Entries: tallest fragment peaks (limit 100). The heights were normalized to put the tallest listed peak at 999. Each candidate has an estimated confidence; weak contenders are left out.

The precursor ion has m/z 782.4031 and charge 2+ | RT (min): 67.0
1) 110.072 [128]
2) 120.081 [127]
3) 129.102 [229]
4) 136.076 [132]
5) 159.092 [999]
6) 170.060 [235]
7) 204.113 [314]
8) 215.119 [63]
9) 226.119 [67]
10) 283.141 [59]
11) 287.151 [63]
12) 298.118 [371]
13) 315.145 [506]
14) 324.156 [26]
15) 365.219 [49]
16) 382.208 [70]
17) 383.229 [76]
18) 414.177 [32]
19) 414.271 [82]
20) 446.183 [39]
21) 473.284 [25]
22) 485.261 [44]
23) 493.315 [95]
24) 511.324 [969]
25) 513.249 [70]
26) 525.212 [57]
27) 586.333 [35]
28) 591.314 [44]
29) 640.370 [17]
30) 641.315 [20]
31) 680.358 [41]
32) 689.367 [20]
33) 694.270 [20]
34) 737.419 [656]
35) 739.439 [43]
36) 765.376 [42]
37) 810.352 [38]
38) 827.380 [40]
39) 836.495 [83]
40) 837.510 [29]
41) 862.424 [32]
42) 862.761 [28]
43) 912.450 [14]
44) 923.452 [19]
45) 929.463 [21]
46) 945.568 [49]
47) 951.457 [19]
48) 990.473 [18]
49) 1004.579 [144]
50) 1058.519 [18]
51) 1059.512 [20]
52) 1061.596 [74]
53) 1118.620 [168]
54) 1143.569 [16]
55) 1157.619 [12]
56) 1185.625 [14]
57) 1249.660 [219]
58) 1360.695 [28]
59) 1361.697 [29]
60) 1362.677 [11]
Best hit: WQMGGPAVPEPPGLK
Est. probability: 0.99
PTMs: none; Formula: C72H110N18O19S; Error: +0.1 ppm; Matched intensity: 72%; Protein: Elongin BC and Polycomb repressive complex 2-associated protein (Epop, Q7TNS8); Position in protein: 346-360; Observed mass: 1562.792 Da; Order not shown by the fragments: P6-A7, P12-K15
Explained peaks:
* 129.102 = y1-H2O
* 159.092 = imm. W
* 226.119 = internal GPA
* 283.141 = internal GGPA
* 287.151 = a2
* 298.118 = b2-NH3
* 315.145 = b2
* 324.156 = internal PEP
* 365.219 = internal PAVP
* 414.271 = y4
* 446.183 = b3
* 511.324 = y5
* 591.314 = internal PAVPEP
* 640.370 = y6
* 680.358 = y14-H2O 2+
* 689.367 = y14 2+
* 737.419 = y7
* 810.352 = b8-NH3
* 827.380 = b8
* 836.495 = y8
* 1004.579 = y10
* 1061.596 = y11
* 1118.620 = y12
* 1249.660 = y13
* 1360.695 = y14-NH3
* 1361.697 = y14-NH3 isotope

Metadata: This sample is of Mus musculus origin. The protein sample was treated with trypsin for digestion. Acquisition details: instrument Q Exactive HF-X, fragmentation HCD.